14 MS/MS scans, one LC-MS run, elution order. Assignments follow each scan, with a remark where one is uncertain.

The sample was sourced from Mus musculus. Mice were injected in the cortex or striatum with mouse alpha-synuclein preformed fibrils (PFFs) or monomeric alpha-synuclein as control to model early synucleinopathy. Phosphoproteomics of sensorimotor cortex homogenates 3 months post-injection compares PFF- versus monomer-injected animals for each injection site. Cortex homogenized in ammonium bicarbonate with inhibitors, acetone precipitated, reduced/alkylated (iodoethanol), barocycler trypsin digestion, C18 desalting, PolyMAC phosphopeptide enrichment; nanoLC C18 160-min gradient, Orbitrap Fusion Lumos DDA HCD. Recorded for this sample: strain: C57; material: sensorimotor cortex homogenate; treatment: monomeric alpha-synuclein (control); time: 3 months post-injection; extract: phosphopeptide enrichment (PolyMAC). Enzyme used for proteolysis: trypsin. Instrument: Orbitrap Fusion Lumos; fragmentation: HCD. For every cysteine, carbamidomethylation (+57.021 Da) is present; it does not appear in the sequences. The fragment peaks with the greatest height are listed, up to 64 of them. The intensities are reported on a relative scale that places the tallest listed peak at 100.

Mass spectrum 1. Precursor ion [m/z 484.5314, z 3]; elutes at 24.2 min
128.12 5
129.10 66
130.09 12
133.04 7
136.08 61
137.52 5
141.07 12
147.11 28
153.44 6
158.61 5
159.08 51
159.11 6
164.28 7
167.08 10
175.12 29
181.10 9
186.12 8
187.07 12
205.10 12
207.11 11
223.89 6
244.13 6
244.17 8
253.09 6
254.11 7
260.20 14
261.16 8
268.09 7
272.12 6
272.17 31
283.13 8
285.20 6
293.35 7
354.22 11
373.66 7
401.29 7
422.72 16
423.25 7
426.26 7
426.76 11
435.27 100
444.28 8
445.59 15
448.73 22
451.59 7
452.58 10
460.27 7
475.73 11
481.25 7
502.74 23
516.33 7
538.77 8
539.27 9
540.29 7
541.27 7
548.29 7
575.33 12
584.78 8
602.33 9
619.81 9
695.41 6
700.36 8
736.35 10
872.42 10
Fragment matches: no assignments
Match: unknown
Measured neutral mass: 1450.572 Da

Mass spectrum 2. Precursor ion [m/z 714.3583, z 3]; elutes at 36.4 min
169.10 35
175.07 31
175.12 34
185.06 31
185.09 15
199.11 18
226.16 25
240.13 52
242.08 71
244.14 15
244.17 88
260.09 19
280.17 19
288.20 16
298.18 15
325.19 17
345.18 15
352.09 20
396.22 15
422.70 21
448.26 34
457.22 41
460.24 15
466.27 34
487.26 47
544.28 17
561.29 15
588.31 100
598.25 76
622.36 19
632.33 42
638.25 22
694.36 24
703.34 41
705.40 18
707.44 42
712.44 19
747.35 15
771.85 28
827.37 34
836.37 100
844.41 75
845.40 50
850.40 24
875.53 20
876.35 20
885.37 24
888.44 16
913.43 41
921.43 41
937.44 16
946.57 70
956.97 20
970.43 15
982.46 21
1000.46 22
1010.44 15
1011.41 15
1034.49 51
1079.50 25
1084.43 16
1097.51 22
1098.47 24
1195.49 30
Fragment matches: 175.12 -> y1; 694.36 -> y6; 982.46 -> b9; 244.14 -> b2
Match: SRSRSFSSSPSPSPTPSPHR
Confidence: 45%
Alternatives: none found
Measured neutral mass: 2140.053 Da

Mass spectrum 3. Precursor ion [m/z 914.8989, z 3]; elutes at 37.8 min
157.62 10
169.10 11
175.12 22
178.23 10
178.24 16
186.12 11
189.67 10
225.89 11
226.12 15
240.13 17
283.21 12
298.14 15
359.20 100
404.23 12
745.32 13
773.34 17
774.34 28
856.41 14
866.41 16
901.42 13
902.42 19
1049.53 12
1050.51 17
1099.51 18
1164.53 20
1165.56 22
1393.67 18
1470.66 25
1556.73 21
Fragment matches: no assignments
Match: not identified
Measured neutral mass: 2741.675 Da

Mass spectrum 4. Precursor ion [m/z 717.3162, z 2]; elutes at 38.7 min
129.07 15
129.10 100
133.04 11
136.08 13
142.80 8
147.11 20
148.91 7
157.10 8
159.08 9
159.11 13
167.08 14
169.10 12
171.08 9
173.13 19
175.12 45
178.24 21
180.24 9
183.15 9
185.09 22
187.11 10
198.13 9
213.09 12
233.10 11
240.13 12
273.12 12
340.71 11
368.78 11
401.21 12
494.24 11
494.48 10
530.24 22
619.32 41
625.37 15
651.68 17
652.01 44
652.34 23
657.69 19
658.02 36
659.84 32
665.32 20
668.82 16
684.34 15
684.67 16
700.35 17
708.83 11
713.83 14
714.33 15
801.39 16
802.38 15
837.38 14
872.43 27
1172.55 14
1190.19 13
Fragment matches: no assignments
Match: unassigned
Measured neutral mass: 1432.618 Da

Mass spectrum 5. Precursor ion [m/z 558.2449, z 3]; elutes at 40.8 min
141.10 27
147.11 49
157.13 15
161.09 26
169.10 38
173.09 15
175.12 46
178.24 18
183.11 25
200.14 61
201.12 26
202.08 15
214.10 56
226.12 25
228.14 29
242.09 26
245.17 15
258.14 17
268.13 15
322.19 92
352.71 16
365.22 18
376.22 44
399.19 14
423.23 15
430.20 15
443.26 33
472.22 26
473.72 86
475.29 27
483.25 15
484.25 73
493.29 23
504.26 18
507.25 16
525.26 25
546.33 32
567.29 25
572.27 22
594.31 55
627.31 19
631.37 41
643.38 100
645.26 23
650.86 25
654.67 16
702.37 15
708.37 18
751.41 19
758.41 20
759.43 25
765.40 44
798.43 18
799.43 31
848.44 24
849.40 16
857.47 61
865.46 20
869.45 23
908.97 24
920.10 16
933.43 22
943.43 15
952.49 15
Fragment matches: 643.38 -> y7; 322.19 -> y7 2+; 200.14 -> y2-H2O; 147.11 -> y1; 376.22 -> y4; 546.33 -> y6; 475.29 -> y5; 201.12 -> y2-NH3; 645.26 -> b6-H3PO4; 758.41 -> y8; 258.14 -> y3-NH3
Match: MSES(ph)LDTADPAVTGAK
Confidence: 50%
Alternatives: MS(ph)ESLDTADPAVTGAK (prob. 35%); MSESLDT(ph)ADPAVTGAK (prob. 5%)
Too few site-determining ions to place the modification firmly.
Protein's organism: Mus musculus
Measured neutral mass: 1671.713 Da

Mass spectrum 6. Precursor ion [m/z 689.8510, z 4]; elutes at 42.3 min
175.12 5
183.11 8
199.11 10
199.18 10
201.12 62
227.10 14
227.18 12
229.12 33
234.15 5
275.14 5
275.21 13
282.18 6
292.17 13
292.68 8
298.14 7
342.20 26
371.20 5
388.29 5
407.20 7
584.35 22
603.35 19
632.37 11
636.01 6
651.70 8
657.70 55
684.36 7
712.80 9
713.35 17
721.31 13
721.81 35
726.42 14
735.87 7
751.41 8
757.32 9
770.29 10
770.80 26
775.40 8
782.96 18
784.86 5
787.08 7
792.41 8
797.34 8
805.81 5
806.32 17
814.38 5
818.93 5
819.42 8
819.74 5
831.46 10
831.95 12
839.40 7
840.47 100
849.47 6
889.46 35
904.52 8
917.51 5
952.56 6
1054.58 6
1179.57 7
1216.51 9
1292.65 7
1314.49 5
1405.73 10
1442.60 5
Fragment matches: no assignments
Match: none found
Measured neutral mass: 2755.375 Da

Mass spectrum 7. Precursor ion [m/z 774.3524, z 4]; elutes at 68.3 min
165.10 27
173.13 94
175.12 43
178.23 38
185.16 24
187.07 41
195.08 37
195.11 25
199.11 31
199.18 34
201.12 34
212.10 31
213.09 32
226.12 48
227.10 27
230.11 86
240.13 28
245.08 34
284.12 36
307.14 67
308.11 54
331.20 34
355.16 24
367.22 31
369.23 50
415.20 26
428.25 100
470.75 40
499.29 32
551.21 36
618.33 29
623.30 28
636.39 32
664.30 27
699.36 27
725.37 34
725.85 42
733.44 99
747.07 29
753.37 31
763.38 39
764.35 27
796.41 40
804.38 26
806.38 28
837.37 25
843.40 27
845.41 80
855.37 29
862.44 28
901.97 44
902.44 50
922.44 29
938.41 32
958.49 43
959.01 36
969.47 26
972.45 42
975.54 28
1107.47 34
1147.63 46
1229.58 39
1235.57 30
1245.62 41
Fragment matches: 428.25 -> y4; 972.45 -> b9; 796.41 -> y8; 1229.58 -> y13-H3PO4; 331.20 -> y3; 199.18 -> a2; 1107.47 -> y11; 499.29 -> y5; 922.44 -> y10-H3PO4; 855.37 -> y17 2+; 806.38 -> y17-H3PO4 2+; 699.36 -> b6
Match: LIDLEDSADVGEQPGEVGYSGS(ph)PAEAPPSK
Confidence: 60%
Alternatives: LIDLEDSADVGEQPGEVGYS(ph)GSPAEAPPSK (prob. 25%)
Too few site-determining ions to place the modification firmly.
Protein's organism: Mus musculus
Measured neutral mass: 3093.380 Da

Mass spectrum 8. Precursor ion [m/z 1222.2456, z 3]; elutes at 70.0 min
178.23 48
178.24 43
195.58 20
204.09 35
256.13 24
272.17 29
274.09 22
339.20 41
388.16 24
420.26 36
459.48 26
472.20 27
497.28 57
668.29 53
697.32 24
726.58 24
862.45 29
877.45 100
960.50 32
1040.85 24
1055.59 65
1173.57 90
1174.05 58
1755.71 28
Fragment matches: no assignments
Match: unassigned
Measured neutral mass: 3663.715 Da

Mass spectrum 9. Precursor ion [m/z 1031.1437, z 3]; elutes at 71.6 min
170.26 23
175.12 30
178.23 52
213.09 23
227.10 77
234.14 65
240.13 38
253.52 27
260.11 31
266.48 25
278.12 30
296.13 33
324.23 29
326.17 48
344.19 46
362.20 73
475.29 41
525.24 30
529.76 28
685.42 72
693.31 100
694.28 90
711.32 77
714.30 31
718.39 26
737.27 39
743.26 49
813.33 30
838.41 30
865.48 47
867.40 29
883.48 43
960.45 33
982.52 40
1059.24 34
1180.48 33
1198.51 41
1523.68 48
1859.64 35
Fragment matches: 693.31 -> b6-H2O; 711.32 -> b6; 362.20 -> y3; 685.42 -> y6; 234.14 -> y2; 326.17 -> internal PEV; 1523.68 -> b14; 344.19 -> y3-H2O; 883.48 -> y8-H3PO4; 1198.51 -> b11; 475.29 -> y4; 1180.48 -> b11-H2O; 525.24 -> b5; 324.23 -> internal PLL
Match: GHTQTWPDTSSPEVMQTQVES(ph)PLLQSK
Confidence: 90%
Alternatives: none found
Protein's organism: Mus musculus
Measured neutral mass: 3090.409 Da
Residues whose order the peaks leave open: G1-T5, P7-S11, P12-V14, M15-S21, P22-L23, S26-K27

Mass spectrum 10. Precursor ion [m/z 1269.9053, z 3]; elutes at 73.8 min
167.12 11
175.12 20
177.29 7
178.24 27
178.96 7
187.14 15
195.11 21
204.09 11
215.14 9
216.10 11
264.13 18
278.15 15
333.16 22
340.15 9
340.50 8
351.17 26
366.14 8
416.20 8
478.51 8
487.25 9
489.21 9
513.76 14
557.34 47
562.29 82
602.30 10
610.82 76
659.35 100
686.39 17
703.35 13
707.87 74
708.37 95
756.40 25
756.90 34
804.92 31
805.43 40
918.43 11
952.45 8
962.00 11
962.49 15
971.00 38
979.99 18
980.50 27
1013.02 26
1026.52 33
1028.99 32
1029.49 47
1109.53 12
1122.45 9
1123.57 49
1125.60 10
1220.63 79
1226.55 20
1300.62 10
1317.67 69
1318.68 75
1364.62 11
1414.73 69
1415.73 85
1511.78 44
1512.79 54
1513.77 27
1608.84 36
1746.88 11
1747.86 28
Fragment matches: 659.35 -> y12 2+; 708.37 -> y13 2+ isotope; 1415.73 -> y13 isotope; 562.29 -> y10 2+; 1220.63 -> y11; 610.82 -> y11 2+; 1318.68 -> y12 isotope; 707.87 -> y13 2+; 1414.73 -> y13; 1317.67 -> y12; 1512.79 -> y14 isotope; 1123.57 -> y10; 557.34 -> y5; 1029.49 -> y19 2+ isotope; 1511.78 -> y14; 805.43 -> y15 2+ isotope; 1608.84 -> y15; 756.90 -> y14 2+ isotope; 1026.52 -> y9; 1028.99 -> y19 2+; 804.92 -> y15 2+; 756.40 -> y14 2+; 195.11 -> internal PP; 175.12 -> y1; 979.99 -> y19-H3PO4 2+; 686.39 -> y6; 187.14 -> a2; 513.76 -> y9 2+; 703.35 -> b7-H3PO4; 167.12 -> internal PP-CO; 216.10 -> internal SQ; 918.43 -> b9-H3PO4; 602.30 -> y11-NH3 2+; 215.14 -> b2; 487.25 -> b5
Match: TLGSQS(ph)FNTSDSTMLTPPSS(ph)PPPPPPPNEEPATLR
Confidence: 20%
Alternatives: TLGSQSFNTSDSTMLT(ph)PPSS(ph)PPPPPPPNEEPATLR (prob. 15%); TLGSQSFNTS(ph)DSTMLTPPSS(ph)PPPPPPPNEEPATLR (prob. 10%); TLGSQSFNTSDS(ph)TMLTPPSS(ph)PPPPPPPNEEPATLR (prob. 10%)
Too few site-determining ions to place the modification firmly.
Measured neutral mass: 3806.694 Da

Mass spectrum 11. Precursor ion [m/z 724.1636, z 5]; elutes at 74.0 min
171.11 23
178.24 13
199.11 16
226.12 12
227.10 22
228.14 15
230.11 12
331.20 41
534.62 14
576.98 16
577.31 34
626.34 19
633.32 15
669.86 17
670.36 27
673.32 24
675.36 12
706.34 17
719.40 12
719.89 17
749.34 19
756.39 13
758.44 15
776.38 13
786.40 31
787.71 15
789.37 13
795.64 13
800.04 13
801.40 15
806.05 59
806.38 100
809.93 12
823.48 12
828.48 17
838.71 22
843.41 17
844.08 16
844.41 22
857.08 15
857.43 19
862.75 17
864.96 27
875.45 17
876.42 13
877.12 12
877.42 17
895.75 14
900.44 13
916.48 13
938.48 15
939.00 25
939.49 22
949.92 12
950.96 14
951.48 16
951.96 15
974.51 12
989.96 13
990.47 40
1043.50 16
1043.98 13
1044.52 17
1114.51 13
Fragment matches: no assignments
Match: no confident match
Measured neutral mass: 3615.782 Da

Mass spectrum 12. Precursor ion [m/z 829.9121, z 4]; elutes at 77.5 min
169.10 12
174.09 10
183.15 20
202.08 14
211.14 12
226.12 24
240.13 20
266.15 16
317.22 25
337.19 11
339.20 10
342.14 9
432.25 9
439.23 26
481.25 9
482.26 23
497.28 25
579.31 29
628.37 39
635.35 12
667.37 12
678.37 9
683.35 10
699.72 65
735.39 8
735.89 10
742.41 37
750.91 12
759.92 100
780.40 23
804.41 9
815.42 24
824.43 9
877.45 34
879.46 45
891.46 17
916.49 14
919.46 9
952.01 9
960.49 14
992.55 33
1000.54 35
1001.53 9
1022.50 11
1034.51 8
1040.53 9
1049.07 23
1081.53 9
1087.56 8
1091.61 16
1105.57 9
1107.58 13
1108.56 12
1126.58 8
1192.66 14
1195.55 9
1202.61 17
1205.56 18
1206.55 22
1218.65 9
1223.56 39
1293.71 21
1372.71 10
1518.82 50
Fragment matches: no assignments
Match: unassigned
Measured neutral mass: 3315.619 Da

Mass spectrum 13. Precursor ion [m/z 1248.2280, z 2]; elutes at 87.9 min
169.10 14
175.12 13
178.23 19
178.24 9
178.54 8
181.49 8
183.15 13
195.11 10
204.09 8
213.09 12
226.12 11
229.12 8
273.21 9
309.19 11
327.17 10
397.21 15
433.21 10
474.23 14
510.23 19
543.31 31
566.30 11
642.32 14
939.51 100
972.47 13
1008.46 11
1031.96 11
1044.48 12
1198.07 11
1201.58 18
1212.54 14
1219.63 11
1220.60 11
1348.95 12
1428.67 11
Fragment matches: no assignments
Match: unassigned
Measured neutral mass: 2494.441 Da

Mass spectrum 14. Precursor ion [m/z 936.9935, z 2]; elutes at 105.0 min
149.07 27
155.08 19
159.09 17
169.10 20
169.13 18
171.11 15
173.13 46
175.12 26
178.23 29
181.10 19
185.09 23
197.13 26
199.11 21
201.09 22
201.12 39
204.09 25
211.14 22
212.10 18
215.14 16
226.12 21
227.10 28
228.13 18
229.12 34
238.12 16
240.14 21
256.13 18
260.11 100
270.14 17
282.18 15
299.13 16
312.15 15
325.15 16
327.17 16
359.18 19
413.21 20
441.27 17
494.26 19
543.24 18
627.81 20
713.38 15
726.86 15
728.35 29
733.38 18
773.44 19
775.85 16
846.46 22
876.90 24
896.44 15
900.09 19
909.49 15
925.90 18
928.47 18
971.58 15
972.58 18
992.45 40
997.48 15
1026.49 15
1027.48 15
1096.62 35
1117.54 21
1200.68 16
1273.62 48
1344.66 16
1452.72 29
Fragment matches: no assignments
Match: none found
Measured neutral mass: 1871.972 Da